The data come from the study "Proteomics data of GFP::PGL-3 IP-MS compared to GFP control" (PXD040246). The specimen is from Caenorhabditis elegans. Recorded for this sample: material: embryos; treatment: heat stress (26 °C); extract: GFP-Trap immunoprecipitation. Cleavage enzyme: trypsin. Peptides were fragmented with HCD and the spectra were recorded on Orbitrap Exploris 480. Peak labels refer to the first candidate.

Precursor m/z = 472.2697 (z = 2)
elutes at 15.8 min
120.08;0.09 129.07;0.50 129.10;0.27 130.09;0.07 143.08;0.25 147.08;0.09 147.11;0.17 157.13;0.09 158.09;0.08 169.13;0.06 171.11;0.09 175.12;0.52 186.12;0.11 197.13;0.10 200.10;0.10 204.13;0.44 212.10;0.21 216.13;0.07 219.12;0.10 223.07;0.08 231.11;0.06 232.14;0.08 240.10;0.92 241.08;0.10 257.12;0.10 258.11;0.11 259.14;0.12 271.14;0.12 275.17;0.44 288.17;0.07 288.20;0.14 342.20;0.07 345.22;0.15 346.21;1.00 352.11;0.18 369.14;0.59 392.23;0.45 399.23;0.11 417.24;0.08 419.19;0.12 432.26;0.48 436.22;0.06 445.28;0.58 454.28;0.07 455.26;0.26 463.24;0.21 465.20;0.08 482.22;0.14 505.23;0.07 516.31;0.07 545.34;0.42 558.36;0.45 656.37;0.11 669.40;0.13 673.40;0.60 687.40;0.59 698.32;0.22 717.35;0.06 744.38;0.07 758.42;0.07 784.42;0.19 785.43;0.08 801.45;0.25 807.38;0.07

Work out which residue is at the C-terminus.
Arginine, written R.

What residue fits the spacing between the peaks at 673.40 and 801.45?
The peaks are 128.05 apart, matching glutamine (Q) with residue mass 128.06.

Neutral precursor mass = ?
It comes to 942.525 Da, via (m/z − 1.00728) × 2.

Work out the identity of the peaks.
143.08 = b2, 158.09 = y1-NH3, 175.12 = y1, 271.14 = b3, 345.22 = y3, 392.23 = y7-H2O 2+, 432.26 = y4, 545.34 = y5, 656.37 = y6-NH3, 673.40 = y6, 801.45 = y7

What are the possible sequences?
AAQQLSAVR [99%]

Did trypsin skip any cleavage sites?
No site was missed.